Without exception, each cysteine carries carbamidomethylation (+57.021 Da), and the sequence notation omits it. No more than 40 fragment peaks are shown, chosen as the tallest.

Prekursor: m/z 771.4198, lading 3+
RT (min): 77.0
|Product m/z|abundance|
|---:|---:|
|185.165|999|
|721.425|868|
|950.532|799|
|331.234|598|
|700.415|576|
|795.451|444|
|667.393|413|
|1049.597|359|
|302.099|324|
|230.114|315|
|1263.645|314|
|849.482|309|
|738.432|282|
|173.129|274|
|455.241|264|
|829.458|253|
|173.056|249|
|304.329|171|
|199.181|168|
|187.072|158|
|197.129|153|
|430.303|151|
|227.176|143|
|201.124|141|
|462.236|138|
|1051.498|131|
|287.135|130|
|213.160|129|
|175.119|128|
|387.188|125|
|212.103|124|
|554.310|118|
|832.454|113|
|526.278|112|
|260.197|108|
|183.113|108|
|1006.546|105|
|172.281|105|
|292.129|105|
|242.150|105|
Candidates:
1. VIGFHIAGPNAGEVTQGYAVAIK [high, 99%]
Mods: none
Cleavages seen: 13 of 22
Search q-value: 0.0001
Order not fixed by the main ion series: V1-I2, G3-H5, P9-N10, A11-E13, G17-A19, I22-K23
Identified fragments: 260.197 (y2 +IK); 331.234 (y3 +A); 430.303 (y4 +V); 721.425 (y7 +GYA); 849.482 (y8 +Q); 950.532 (y9 +T); 1049.597 (y10 +V); 213.160 (b2 +VI); 554.310 (b5 +GFH); 667.393 (b6 +I); 738.432 (b7 +A); 795.451 (b8 +G); 1006.546 (b10 +PN); 1263.645 (b13 +AGE); 832.454 (y8-NH3); 185.165 (a2); 173.129 (int(VT-CO)); 183.113 (int(VT-H2O)); 187.072 (int(GE)); 201.124 (int(VT)); 212.103 (int(PN)); 230.114 (int(TQ)); 242.150 (int(IAG)); 287.135 (int(TQG)); 292.129 (int(GYA)); 387.188 (int(GEVT)); 455.241 (int(IGFH))

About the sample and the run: The protein sample was treated with trypsin for digestion. Mass spectrometer: Q Exactive.